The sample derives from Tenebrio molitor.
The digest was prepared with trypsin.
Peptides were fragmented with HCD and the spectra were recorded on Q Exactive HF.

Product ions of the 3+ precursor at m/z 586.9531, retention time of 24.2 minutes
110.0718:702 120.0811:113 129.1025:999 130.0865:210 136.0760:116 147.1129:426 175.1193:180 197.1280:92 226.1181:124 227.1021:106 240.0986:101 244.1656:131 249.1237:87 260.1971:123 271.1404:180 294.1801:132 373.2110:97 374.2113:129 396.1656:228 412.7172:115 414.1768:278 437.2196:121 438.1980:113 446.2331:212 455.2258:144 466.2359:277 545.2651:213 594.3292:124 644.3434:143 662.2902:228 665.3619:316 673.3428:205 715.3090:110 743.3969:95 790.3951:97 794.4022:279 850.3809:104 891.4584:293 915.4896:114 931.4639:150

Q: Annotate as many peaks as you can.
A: 147.1129 -> y_1 | 294.1801 -> y_2 | 594.3292 -> y_5 | 665.3619 -> y_6 | 794.4022 -> y_7 | 891.4584 -> y_8 | 446.2331 -> y_8²⁺ | 673.3428 -> y_12²⁺ | 414.1768 -> b_3 | 129.1025 -> y_1-H2O | 130.0865 -> y_1-NH3 | 396.1656 -> b_3-H2O | 850.3809 -> b_7-H2O | 249.1237 -> a_2 | 227.1021 -> int PE | 455.2258 -> int PDKN | 110.0718 -> immonium H | 120.0811 -> immonium F

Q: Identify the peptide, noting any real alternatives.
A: EFHPDKNPEAGDKFK
Posterior probability: 0.99
Other possibilities: none